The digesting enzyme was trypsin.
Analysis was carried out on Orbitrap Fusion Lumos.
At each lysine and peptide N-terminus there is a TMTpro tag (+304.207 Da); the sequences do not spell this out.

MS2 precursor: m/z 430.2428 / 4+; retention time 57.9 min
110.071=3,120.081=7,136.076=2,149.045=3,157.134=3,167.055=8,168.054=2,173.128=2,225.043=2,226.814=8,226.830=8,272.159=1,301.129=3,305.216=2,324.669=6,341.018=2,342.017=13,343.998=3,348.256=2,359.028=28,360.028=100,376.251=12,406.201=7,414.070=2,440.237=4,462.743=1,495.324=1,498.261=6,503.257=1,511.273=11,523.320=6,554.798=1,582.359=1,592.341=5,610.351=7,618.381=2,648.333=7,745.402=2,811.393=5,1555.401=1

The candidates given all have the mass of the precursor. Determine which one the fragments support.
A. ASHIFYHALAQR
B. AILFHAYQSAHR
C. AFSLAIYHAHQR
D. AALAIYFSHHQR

AFSLAIYHAHQR, choice C.

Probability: 0.99
Peak identities: imm H (110.071), imm F (120.081), imm Y (136.076), int. SLA (272.159), tag ion (305.216), y5++ (324.669), a1 (348.256), b1 (376.251), y6++ (406.201), y3 (440.237), y7++ (462.743), a2 (495.324), y8++ (498.261), y4 (511.273), b2 (523.320), y9++ (554.798), a3 (582.359), b3-H2O (592.341), b3 (610.351), y5 (648.333), y6 (811.393)